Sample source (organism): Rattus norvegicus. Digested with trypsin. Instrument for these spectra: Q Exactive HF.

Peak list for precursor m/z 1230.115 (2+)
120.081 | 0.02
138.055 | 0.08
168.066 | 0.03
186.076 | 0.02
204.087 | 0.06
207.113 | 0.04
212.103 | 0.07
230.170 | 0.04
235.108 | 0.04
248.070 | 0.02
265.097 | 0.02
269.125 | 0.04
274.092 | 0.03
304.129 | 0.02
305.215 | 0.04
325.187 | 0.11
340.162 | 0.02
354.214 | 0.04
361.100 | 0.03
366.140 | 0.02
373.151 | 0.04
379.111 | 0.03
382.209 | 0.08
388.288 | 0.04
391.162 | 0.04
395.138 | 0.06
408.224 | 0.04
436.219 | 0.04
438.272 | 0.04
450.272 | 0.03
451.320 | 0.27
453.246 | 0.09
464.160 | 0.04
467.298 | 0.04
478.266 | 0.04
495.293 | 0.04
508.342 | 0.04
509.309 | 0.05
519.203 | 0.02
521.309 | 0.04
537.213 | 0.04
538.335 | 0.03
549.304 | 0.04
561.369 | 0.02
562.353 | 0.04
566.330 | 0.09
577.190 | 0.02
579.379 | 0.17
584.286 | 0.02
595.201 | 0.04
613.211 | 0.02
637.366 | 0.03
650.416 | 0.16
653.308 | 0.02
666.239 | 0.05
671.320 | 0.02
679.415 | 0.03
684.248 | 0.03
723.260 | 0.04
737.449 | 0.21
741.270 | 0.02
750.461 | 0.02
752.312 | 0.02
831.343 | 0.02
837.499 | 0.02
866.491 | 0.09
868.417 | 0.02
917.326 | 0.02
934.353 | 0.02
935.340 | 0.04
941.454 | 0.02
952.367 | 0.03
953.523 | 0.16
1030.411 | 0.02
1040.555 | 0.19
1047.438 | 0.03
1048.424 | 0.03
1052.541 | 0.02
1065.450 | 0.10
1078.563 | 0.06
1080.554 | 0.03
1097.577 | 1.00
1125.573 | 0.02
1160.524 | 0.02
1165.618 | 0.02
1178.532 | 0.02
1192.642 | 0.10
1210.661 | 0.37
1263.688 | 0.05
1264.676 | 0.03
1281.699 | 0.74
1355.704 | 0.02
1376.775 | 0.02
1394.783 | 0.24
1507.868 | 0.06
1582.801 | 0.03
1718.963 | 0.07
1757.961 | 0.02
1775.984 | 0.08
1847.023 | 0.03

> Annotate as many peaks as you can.
451.32 y(1) +K(tmtpro); 579.38 y(2) +Q; 650.42 y(3) +A; 737.45 y(4) +S; 866.49 y(5) +E; 953.52 y(6) +S; 1040.56 y(7) +S; 1097.58 y(8) +G; 1210.66 y(9) +I; 1281.70 y(10) +A; 1394.78 y(11) +I; 1507.87 y(12) +L; 1718.96 y(14) +PN; 1775.98 y(15) +G; 1847.02 y(16) +A; 235.11 b(2) +SF; 395.14 b(3) +C(cam); 613.21 b(5) +SM; 684.25 b(6) +A; 741.27 b(7) +G; 952.37 b(9) +PN; 1065.45 b(10) +L; 1178.53 b(11) +I; 561.37 y(2)-H2O; 562.35 y(2)-NH3; 1080.55 y(8)-NH3; 1192.64 y(9)-H2O; 1263.69 y(10)-H2O; 1264.68 y(10)-NH3; 1376.78 y(11)-H2O; 1757.96 y(15)-H2O; 464.16 b(4)-H2O; 595.20 b(5)-H2O; 666.24 b(6)-H2O; 723.26 b(7)-H2O; 934.35 b(9)-H2O; 935.34 b(9)-NH3; 1047.44 b(10)-H2O; 1048.42 b(10)-NH3; 1160.52 b(11)-H2O; 207.11 a(2); 212.10 PN internal; 248.07 C(cam)S internal; 269.13 GPN internal; 325.19 PNL internal; 340.16 AGPN internal; 361.10 C(cam)SM-H2O internal; 379.11 C(cam)SM internal; 382.21 GPNL internal; 438.27 PNLI internal; 509.31 PNLIA internal; 120.08 F immonium; 305.22 cleaved tag

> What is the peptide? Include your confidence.
SFC(cam)SMAGPNLIAIGSSESAQK(tmtpro), 99%